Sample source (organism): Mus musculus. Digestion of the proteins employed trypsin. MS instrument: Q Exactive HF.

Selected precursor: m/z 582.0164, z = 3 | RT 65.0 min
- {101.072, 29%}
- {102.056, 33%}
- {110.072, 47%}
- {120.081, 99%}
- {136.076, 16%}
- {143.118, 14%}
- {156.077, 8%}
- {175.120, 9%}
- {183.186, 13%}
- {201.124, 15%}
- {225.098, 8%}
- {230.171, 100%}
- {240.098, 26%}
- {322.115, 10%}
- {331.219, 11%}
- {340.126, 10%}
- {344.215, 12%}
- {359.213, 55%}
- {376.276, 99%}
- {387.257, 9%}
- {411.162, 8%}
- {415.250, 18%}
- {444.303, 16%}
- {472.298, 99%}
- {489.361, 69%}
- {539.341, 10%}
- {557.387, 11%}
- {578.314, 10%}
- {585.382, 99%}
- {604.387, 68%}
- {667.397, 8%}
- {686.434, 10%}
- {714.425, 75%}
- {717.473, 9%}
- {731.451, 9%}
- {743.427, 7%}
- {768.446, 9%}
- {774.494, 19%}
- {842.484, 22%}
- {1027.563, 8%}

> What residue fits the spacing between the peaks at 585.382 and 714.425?
A gap of 129.043 fits glutamate (E), residue mass 129.043.

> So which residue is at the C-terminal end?
K (lysine).

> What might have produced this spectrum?
[TMT6plex]-ELLEQQGIDIK[TMT6plex]
Certainty: secure, 99%
Also possible: none in contention

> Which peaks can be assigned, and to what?
mz,ion
376.28,y1 +K[TMT6plex]
489.36,y2 +I
604.39,y3 +D
717.47,y4 +I
774.49,y5 +G
359.21,b1 +[TMT6plex]-E
472.30,b2 +L
585.38,b3 +L
714.43,b4 +E
842.48,b5 +Q
1027.56,b7 +QG
331.22,a1
444.30,a2
557.39,a3
686.43,a4
101.07,imm. Q
102.06,imm. E
230.17,cleaved tag